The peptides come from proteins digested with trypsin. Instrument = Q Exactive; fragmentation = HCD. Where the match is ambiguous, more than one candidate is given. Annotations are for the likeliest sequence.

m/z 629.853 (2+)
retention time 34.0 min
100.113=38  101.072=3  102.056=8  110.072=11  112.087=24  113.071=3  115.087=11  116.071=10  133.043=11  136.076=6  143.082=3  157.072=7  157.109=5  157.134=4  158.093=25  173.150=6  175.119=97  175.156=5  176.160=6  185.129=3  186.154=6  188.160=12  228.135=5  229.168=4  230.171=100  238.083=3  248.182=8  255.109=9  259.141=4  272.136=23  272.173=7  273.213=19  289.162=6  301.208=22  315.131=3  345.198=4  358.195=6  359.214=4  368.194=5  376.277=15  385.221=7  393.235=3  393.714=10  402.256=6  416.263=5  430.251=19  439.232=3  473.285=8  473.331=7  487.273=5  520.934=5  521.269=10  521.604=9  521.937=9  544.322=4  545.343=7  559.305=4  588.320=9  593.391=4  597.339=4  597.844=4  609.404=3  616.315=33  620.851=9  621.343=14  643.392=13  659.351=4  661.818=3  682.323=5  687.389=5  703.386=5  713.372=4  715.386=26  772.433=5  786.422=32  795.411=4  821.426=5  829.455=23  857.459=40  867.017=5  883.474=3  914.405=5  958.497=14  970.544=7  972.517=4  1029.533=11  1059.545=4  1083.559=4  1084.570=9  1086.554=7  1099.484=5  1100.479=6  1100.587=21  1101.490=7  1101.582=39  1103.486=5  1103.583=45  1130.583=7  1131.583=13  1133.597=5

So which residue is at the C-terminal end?
R = arginine.

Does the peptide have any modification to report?
Yes, modified as follows: a TMT 6/10/11-plex tag on the N-terminus.

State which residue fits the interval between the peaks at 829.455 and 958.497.
Here the gap is 129.042, a match for glutamate (E) with its residue mass of 129.043.

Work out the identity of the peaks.
y1 +R 175.119
y2 +N 289.162
y4 +AL 473.285
y5 +A 544.322
y6 +V 643.392
y7 +E 772.433
y8 +G 829.455
y9 +E 958.497
b1 +[TMT6plex]-A 301.208
b2 +E 430.251
b3 +G 487.273
b4 +E 616.315
b5 +V 715.386
b6 +A 786.422
b7 +A 857.459
b8 +L 970.544
y1-H2O 157.109
y1-NH3 158.093
y2-NH3 272.136
y3-NH3 385.221
a1 273.213
a2 402.256
a4 588.320
a5 687.389
p-H2O^2 620.851
p-NH3^2 621.343
int. AA-CO 115.087
int. AA 143.082
int. AL-CO 157.134
int. AL 185.129
int. LN 228.135
imm. E 102.056
imm. R-NH3 112.087
whole tag 230.171

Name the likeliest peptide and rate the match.
[TMT6plex]-AEGEVAALNR (prob. 99%)

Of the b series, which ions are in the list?
b1, b2, b3, b4, b5, b6, b7 and b8.